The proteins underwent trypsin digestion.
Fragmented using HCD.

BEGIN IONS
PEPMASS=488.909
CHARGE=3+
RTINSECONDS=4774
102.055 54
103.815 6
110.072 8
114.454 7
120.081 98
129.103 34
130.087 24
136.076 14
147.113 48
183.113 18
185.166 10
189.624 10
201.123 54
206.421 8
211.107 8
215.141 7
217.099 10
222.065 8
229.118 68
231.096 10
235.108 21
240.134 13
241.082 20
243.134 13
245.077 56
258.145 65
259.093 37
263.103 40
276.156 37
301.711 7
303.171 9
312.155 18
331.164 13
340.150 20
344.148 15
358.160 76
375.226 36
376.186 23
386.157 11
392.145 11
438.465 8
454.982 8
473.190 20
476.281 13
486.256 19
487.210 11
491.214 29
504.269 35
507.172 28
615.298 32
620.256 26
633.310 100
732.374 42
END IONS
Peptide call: FDIDELVEEVEK
Confidence in the match: 99%
Formula: C65H101N13O25
Monoisotopic mass: 1463.7032 Da
Matched intensity: 82%
Backbone bonds with an ion: 10 of 11
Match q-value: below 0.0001
Precursor neutral mass: 1463.705 Da
Order taken from the database: F1-D2
Ion assignments:
immonium E: 102.06
immonium F: 120.08
y1-18: 129.10
y1-17: 130.09
y1: 147.11
int. DI-28: 201.12
int. EL-28: 215.14
int. DI: 229.12
int. EE-28: 231.10
a2: 235.11
int. EE-18: 241.08
int. EL: 243.13
int. DE: 245.08
y2-18: 258.15
int. EE: 259.09
b2: 263.10
y2: 276.16
int. IDE-18: 340.15
int. DID: 344.15
int. IDE: 358.16
y3: 375.23
b3: 376.19
int. DIDE: 473.19
y4-18: 486.26
b4: 491.21
y4: 504.27
y5-18: 615.30
b5: 620.26
y5: 633.31
y6: 732.37